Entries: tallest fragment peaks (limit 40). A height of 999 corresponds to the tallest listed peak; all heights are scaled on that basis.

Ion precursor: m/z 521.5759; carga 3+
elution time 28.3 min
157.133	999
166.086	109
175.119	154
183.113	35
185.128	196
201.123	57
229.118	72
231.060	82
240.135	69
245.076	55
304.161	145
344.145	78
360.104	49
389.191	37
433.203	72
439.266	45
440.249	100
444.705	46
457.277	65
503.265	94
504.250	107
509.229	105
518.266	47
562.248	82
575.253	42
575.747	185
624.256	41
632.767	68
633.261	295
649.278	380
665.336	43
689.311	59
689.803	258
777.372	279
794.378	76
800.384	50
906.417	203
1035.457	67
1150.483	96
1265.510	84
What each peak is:
ion	m/z
y1 +R	175.119
y2 +E	304.161
y3 +E	433.203
y4 +E	562.248
y5 +S	649.278
y6 +K	777.372
y6++	389.191
y7 +E	906.417
y8 +Q[Deamidated]	1035.457
y9 +D	1150.483
y9++	575.747
y10 +D	1265.510
y10++	633.261
y11++ +I	689.803
b2 +AI	185.128
y7-H2O++	444.705
y8-H2O++	509.229
y10-H2O++	624.256
a2	157.133
int ID-CO	201.123
int ID	229.118
int DD	231.060
int DQ[Deamidated]	245.076
int IDD	344.145
int DDQ[Deamidated]	360.104
Best hit: AIIDDQ[Deamidated]EKSEEER
Certainty: 0.99
Chemical formula: C63H103N17O29
Monoisotopic mass: 1561.7108 Da
Precursor mass error: -3.1 ppm
Explained intensity: 80%
Cleavages seen: 11 of 12
Species: Cupriavidus metallidurans
Neutral mass: 1561.706 Da

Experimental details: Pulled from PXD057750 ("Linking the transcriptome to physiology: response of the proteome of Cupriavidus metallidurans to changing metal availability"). The biological material was derived from Cupriavidus metallidurans CH34. Recorded for this sample: medium: Tris-buffered mineral salt medium with sodium gluconate. The peptides result from digestion with trypsin. Instrument = Orbitrap Exploris 480; fragmentation = HCD.